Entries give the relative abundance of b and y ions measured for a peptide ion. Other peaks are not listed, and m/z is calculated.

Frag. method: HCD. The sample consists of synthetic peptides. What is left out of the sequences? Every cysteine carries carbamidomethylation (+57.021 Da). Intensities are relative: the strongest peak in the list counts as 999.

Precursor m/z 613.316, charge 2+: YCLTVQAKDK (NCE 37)
147.113	133	y(1)
262.140	422	y(2)
324.101	999	b(2)
390.235	400	y(3)
437.185	67	b(3)
461.272	555	y(4)
531.784	89	y(9)²⁺
589.330	400	y(5)
688.399	444	y(6)
789.446	777	y(7)
902.531	755	y(8)
1062.561	200	y(9)

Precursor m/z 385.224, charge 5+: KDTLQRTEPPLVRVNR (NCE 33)
175.119	280	y(1)
215.138	20	y(5)³⁺
244.129	110	b(2)
272.669	20	y(4)²⁺
285.184	20	y(7)³⁺
289.162	20	y(2)
317.535	30	y(8)³⁺
322.204	390	y(5)²⁺
345.177	130	b(3)
371.714	50	b(6)²⁺
378.746	589	y(6)²⁺
388.230	70	y(3)
422.238	60	b(7)²⁺
427.272	999	y(7)²⁺
446.265	20	y(11)³⁺
458.261	20	b(4)
475.798	130	y(8)²⁺
486.759	250	b(8)²⁺
488.951	90	y(12)³⁺
526.646	10	y(13)³⁺
535.285	60	b(9)²⁺

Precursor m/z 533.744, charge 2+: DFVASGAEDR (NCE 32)
175.119	110	y(1)
263.103	789	b(2)
290.146	70	y(2)
317.643	10	y(6)²⁺
362.171	220	b(3)
419.188	30	y(3)
433.208	30	b(4)
490.226	50	y(4)
547.247	250	y(5)
634.279	579	y(6)
705.316	999	y(7)
804.385	360	y(8)

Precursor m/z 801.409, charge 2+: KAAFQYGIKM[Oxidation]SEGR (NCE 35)
175.119	713	y(1)
200.139	228	b(2)
232.140	999	y(2)
271.176	599	b(3)
361.183	257	y(3)
418.245	457	b(4)
448.215	542	y(4)
528.761	143	y(9)²⁺
546.303	285	b(5)
595.250	228	y(5)
666.324	257	y(11)²⁺
701.843	314	y(12)²⁺
709.367	228	b(6)
723.345	342	y(6)
737.361	285	y(13)²⁺
766.388	200	b(7)
879.472	228	b(8)
893.451	799	y(8)
1007.567	86	b(9)
1056.514	771	y(9)
1184.573	400	y(10)
1331.641	114	y(11)
1473.715	143	y(13)

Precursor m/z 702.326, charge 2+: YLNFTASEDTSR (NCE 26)
175.119	30	y(1)
262.151	20	y(2)
277.155	410	b(2)
363.199	90	y(3)
391.198	490	b(3)
478.226	80	y(4)
507.230	20	y(9)²⁺
538.266	100	b(4)
564.252	80	y(10)²⁺
607.268	120	y(5)
620.794	40	y(11)²⁺
639.314	70	b(5)
694.300	539	y(6)
710.351	30	b(6)
765.337	789	y(7)
866.385	999	y(8)
1013.453	500	y(9)
1127.496	919	y(10)
1240.580	40	y(11)

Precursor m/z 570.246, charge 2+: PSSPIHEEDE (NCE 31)
148.060	310	y(1)
185.092	999	b(2)
263.087	440	y(2)
272.124	310	b(3)
439.206	619	b(8)²⁺
496.720	829	b(9)²⁺
658.231	909	y(5)
868.368	829	y(7)
955.400	899	y(8)
1042.432	839	y(9)

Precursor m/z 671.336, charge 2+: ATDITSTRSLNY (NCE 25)
173.092	110	b(2)
182.081	70	y(1)
288.119	430	b(3)
296.124	190	y(2)
401.203	150	b(4)
409.208	10	y(3)
467.235	20	b(9)²⁺
471.238	10	y(8)²⁺
496.240	20	y(4)
502.251	120	b(5)
527.780	20	y(9)²⁺
580.799	80	b(11)²⁺
585.293	10	y(10)²⁺
589.283	10	b(6)
635.817	10	y(11)²⁺
652.341	80	y(5)
753.389	140	y(6)
840.421	460	y(7)
846.432	80	b(8)
933.464	50	b(9)
941.469	999	y(8)
1046.548	290	b(10)
1054.553	140	y(9)
1160.591	70	b(11)
1169.580	230	y(10)

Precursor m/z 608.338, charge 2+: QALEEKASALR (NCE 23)
175.119	390	y(1)
200.103	569	b(2)
313.187	569	b(3)
359.240	220	y(3)
387.727	220	y(7)²⁺
442.230	260	b(4)
446.272	460	y(4)
452.248	160	y(8)²⁺
508.790	999	y(9)²⁺
517.309	529	y(5)
544.309	739	y(10)²⁺
571.272	290	b(5)
645.404	440	y(6)
774.447	879	y(7)
903.489	939	y(8)
1016.573	879	y(9)

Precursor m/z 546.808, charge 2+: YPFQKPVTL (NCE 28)
132.102	70	y(1)
233.150	260	y(2)
261.123	140	b(2)
408.192	30	b(3)
416.750	100	y(7)²⁺
429.271	120	y(4)
430.737	40	b(7)²⁺
465.276	999	y(8)²⁺
481.261	80	b(8)²⁺
536.250	40	b(4)
557.366	120	y(5)
664.345	50	b(5)
685.424	90	y(6)
832.493	190	y(7)
860.466	90	b(7)
929.545	70	y(8)
961.514	20	b(8)

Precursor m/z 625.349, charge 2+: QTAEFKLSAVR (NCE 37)
175.119	490	y(1)
230.114	180	b(2)
274.187	50	y(2)
301.151	50	b(3)
337.221	80	y(6)²⁺
345.224	130	y(3)
410.756	70	y(7)²⁺
430.193	40	b(4)
432.257	599	y(4)
475.277	20	y(8)²⁺
510.795	60	y(9)²⁺
545.341	999	y(5)
561.319	70	y(10)²⁺
673.436	719	y(6)
820.504	759	y(7)
949.547	410	y(8)
1020.584	689	y(9)
1121.631	120	y(10)

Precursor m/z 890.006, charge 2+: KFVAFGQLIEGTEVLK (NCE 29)
147.113	428	y(1)
260.197	500	y(2)
276.171	285	b(2)
359.265	285	y(3)
375.239	428	b(3)
446.276	500	b(4)
488.308	143	y(4)
589.356	71	y(5)
593.345	571	b(5)
646.377	571	y(6)
650.366	143	b(6)
710.877	143	b(13)²⁺
760.411	71	b(14)²⁺
775.420	571	y(7)
778.425	214	b(7)
888.504	500	y(8)
891.509	285	b(8)
1001.588	428	y(9)
1004.593	357	b(9)
1129.646	214	y(10)
1133.635	214	b(10)
1186.668	999	y(11)
1291.704	71	b(12)
1333.736	785	y(12)
1404.773	714	y(13)
1420.747	214	b(13)
1503.842	357	y(14)
1519.816	214	b(14)
1632.900	143	b(15)
1650.910	214	y(15)

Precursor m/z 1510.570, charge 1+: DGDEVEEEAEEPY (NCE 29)
173.056	40	b(2)
182.081	60	y(1)
279.134	390	y(2)
288.083	220	b(3)
417.125	649	b(4)
516.194	529	b(5)
645.236	609	b(6)
774.279	659	b(7)
903.321	759	b(8)
974.359	999	b(9)
1103.401	579	b(10)
1232.444	200	b(11)